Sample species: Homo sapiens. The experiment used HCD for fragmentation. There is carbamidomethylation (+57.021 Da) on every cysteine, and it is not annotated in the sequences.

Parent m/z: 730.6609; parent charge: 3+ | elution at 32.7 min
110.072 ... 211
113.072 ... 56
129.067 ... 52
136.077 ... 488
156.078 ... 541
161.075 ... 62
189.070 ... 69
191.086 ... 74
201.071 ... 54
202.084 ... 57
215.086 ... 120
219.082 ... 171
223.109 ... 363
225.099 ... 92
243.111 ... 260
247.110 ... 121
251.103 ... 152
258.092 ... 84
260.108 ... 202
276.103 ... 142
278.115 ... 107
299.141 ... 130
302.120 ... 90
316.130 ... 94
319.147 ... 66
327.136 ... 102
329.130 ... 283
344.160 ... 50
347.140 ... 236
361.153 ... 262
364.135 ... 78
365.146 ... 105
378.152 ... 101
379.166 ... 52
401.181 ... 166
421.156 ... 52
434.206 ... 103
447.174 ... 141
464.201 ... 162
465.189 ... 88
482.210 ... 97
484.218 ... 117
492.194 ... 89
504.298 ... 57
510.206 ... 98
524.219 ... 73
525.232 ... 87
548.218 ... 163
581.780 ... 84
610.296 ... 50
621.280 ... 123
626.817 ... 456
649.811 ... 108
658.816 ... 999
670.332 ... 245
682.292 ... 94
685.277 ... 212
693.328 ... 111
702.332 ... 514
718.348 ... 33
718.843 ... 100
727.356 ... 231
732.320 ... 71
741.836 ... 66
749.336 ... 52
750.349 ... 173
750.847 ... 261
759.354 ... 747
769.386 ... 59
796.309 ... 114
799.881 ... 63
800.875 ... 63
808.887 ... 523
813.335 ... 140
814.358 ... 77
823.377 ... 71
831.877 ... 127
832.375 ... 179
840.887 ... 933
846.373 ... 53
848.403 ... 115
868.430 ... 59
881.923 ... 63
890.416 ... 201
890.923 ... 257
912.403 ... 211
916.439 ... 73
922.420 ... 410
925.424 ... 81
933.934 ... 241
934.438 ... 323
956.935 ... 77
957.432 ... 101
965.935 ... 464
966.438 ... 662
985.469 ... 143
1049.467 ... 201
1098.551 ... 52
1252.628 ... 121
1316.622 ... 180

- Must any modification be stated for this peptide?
  Yes, as follows: oxidation on M16.

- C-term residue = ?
  H, that is, histidine.

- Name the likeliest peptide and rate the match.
  AGMSYYNSPGLHVQHM[Oxidation]GTSH, probability 99%

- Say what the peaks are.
  110.072 -> Imm-H, 129.067 -> b2, 136.077 -> Imm-Y, 156.078 -> y1, 161.075 -> internal GM-CO, 189.070 -> internal GM, 191.086 -> internal MS-CO, 201.071 -> internal MS-H2O, 202.084 -> internal NS, 219.082 -> internal MS, 223.109 -> internal SY-CO, 225.099 -> y2-H2O, 243.111 -> y2, 251.103 -> internal SY, 258.092 -> internal GMS-H2O, 260.108 -> b3, 276.103 -> internal GMS, 278.115 -> internal YN, 299.141 -> internal YY-CO, 319.147 -> a4, 327.136 -> internal YY, 329.130 -> b4-H2O, 344.160 -> y3, 347.140 -> b4, 365.146 -> internal YNS, 401.181 -> y4, 482.210 -> a5, 484.218 -> y5-CH4SO, 492.194 -> b5-H2O, 504.298 -> internal PGLHV, 510.206 -> b5, 525.232 -> y9++, 548.218 -> y5, 581.780 -> y10++, 610.296 -> y11++, 621.280 -> y6-CH4SO, 626.817 -> y12-CH4SO++, 649.811 -> y12-H2O++, 658.816 -> y12++, 670.332 -> y13-CH4SO++, 685.277 -> y6, 693.328 -> y13-H2O++, 702.332 -> y13++, 727.356 -> y14-CH4SO++, 749.336 -> y7-CH4SO, 750.349 -> y14-H2O++, 750.847 -> y14-NH3++, 759.354 -> y14++, 796.309 -> y7-NH3, 808.887 -> y15-CH4SO++, 813.335 -> y7, 831.877 -> y15-H2O++, 832.375 -> y15-NH3++, 840.887 -> y15++, 848.403 -> y8-CH4SO, 890.416 -> y16-CH4SO++, 890.923 -> y16-CH4SO++ M+1, 912.403 -> y8, 922.420 -> y16++, 933.934 -> y17-CH4SO++, 934.438 -> y17-CH4SO++ M+1, 956.935 -> y17-H2O++, 957.432 -> y17-H2O++ M+1, 965.935 -> y17++, 966.438 -> y17++ M+1, 985.469 -> y9-CH4SO, 1049.467 -> y9, 1098.551 -> y10-CH4SO, 1252.628 -> y12-CH4SO, 1316.622 -> y12